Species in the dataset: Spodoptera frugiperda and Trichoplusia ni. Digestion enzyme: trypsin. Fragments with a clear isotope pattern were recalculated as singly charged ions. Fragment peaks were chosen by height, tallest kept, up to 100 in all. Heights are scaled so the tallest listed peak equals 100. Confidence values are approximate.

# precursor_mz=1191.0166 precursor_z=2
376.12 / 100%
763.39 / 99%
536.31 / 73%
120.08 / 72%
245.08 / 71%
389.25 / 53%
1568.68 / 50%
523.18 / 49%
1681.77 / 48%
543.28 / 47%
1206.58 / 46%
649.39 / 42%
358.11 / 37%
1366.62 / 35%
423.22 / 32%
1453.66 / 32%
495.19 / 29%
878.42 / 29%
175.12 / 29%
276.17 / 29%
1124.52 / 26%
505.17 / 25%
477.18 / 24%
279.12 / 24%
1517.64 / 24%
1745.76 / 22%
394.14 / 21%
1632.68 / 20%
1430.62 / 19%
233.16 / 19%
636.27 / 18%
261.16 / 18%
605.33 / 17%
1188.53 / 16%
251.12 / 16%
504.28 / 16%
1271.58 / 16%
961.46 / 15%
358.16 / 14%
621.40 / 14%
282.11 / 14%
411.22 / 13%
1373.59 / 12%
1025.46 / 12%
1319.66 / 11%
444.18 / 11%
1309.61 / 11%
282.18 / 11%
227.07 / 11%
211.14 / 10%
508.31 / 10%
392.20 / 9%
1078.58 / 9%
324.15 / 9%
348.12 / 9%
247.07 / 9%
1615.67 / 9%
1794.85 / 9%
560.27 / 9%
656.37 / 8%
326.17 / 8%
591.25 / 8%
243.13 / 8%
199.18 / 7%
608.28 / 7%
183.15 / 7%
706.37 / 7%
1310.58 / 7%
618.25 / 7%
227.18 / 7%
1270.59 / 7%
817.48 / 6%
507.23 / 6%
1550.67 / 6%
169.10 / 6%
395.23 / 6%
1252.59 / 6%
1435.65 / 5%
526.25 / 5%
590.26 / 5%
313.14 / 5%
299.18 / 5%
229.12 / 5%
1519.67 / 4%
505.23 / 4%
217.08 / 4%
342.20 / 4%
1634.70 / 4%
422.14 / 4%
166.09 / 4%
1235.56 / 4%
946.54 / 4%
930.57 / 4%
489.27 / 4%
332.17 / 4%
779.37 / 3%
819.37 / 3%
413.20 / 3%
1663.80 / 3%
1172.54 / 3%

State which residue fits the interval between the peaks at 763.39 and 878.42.
The difference is 115.03, which corresponds to aspartate (D), residue mass 115.03.

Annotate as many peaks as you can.
376.12 (b_3); 763.39 (y_7); 120.08 (imm F); 245.08 (b_2); 389.25 (y_3); 1568.68 (y_15-CH4SO); 523.18 (b_4); 1681.77 (y_16-CH4SO); 358.11 (b_3-H2O); 1366.62 (y_13-CH4SO); 1453.66 (y_14-CH4SO); 495.19 (a_4); 878.42 (y_8); 175.12 (y_1); 276.17 (y_2); 1124.52 (y_10-CH4SO); 505.17 (b_4-H2O); 279.12 (int MF); 1517.64 (y_14); 1745.76 (y_16); 394.14 (int DMF); 1632.68 (y_15); 1430.62 (y_13); 233.16 (int FI-CO); 636.27 (b_5); 261.16 (int FI); 605.33 (y_5); 1188.53 (y_10); 251.12 (int MF-CO); 504.28 (y_4); 961.46 (y_9-CH4SO); 1373.59 (y_12); 1025.46 (y_9); 1309.61 (y_12-CH4SO); 227.07 (b_2-H2O); 392.20 (int MFI); 348.12 (a_3); 247.07 (int DM); 1794.85 (y_17-CH4SO); 199.18 (int IL-CO); 706.37 (y_6); 227.18 (int IL); 507.23 (int DMFI); 229.12 (int LD); 217.08 (a_2); 342.20 (int ILD); 489.27 (int FILD)

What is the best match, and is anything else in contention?
EDMFILDSGGQYM[Oxidation]DGTTDITR
Est. probability: 99%

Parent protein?
Xaa-Pro aminopeptidase ApepP (LOC118280984, A0A9R0EZF7, Spodoptera frugiperda), residues 484 to 504; it is shared, with other genes numbering 1.